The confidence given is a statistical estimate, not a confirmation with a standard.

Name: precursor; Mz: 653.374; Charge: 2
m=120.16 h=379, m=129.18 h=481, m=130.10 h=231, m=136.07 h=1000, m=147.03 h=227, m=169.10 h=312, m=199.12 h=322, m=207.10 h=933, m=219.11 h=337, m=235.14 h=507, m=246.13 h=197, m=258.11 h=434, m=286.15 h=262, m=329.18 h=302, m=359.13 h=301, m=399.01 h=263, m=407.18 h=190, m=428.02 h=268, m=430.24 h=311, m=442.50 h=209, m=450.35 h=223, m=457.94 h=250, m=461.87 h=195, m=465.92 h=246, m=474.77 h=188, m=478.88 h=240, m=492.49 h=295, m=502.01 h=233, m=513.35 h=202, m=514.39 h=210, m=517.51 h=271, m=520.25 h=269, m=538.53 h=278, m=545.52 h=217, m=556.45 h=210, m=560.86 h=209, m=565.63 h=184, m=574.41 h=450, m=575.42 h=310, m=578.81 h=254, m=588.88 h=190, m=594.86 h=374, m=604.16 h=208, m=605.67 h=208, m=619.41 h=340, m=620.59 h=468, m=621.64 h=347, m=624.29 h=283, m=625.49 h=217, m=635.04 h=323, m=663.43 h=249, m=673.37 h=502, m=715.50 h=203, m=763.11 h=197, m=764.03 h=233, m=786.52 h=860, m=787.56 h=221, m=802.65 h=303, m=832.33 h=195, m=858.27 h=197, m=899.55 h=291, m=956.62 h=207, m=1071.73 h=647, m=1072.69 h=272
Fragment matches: 147.03 = y1+ | 246.13 = y2+ | 359.13 = y3+ | 430.24 = y4+ | 574.41 = y6+ | 673.37 = y7+ | 786.52 = y8+ | 899.55 = y9+ | 450.35 = y9++ | 956.62 = y10+ | 478.88 = y10++ | 1071.73 = y11+ | 235.14 = b2+ | 407.18 = b4+ | 520.25 = b5+ | 129.18 = y1-H2O+ | 207.10 = a2+ | 787.56 = y8+ isotope | 1072.69 = y11+ isotope
Best candidate: YADGIIVGSAIVK (0.99)
Modifications: none
Molecular formula: C60H100N14O18
Calculated mass: 1304.7340 Da
Bond coverage: 10 of 12
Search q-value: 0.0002
Taxon: Ruminiclostridium cellulolyticum
Neutral mass: 1304.733 Da
Order taken from the database: Y1-A2, G8-S9

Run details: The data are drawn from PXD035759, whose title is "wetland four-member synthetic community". Recorded for this sample: organism: Ruminiclostridium cellulolyticum + Desulfovibrio vulgaris + Methanospirillum hungatei + Methanosaeta concilii; strain: H10 + Hildenborough + JF-1 + GP6; material: cells (quad-culture cell pellet); medium: modified VM medium with 10 g/L cellulose. The digest was prepared with trypsin. Recorded with HCD fragmentation (instrument: LTQ Orbitrap Elite). Fragment m/z values are accurate only to about 0.5.